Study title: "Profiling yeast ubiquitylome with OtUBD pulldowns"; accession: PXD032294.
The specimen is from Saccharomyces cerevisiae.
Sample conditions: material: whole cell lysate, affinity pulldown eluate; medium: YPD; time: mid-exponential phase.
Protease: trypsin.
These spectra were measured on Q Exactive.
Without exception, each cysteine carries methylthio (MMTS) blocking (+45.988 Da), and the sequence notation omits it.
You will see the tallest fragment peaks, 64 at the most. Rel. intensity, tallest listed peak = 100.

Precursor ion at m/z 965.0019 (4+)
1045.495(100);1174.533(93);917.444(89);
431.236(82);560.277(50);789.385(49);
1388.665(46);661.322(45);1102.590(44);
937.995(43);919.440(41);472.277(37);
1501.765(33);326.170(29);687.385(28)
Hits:
- SLKPSNFINTPEVIETLSGALGSITLEQQQTEQQR	probable
Modifications: none
Monoisotopic mass: 3855.9854 Da
Precursor mass error: -1.8 ppm
Share of listed intensity explained: 82%
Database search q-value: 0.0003
Protein: General negative regulator of transcription subunit 1 (CDC39, P25655)
Position in protein: 982-1016
Observed mass: 3855.978 Da
Interpreted peaks: 431.236 -> y3; 560.277 -> y4; 661.322 -> y5; 789.385 -> y6; 917.444 -> y7; 1045.495 -> y8; 1174.533 -> y9; 1388.665 -> y11; 1501.765 -> y12; 1102.590 -> b10; 326.170 -> PEV internal